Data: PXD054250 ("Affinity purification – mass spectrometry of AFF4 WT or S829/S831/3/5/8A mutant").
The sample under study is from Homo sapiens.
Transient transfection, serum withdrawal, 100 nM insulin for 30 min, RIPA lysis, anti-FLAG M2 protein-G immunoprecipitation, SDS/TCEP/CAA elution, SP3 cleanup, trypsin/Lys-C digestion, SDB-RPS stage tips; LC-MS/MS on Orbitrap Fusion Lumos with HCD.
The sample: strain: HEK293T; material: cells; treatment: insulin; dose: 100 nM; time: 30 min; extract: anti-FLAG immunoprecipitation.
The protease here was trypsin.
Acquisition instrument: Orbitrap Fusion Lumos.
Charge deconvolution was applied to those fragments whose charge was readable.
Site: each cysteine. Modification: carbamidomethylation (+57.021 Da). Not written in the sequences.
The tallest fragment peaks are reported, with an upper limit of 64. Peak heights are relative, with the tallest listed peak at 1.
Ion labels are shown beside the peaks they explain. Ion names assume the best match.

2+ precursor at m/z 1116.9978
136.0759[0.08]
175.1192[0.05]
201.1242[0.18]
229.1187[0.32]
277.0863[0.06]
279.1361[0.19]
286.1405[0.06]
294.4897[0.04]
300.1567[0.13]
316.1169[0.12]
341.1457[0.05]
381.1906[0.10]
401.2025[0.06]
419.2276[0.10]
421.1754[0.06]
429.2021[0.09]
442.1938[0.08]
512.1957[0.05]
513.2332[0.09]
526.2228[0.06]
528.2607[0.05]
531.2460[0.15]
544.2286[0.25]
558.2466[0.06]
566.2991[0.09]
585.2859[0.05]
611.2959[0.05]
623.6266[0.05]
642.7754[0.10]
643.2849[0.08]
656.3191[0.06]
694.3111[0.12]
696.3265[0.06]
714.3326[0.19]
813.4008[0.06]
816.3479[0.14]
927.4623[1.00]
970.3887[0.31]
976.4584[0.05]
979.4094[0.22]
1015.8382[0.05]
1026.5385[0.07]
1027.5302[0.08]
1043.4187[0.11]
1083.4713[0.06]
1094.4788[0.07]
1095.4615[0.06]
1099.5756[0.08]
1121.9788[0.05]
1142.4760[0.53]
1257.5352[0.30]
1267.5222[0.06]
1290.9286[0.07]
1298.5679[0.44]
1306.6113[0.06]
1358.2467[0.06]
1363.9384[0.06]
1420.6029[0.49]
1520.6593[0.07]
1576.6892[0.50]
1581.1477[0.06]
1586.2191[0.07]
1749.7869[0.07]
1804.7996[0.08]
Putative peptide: unassigned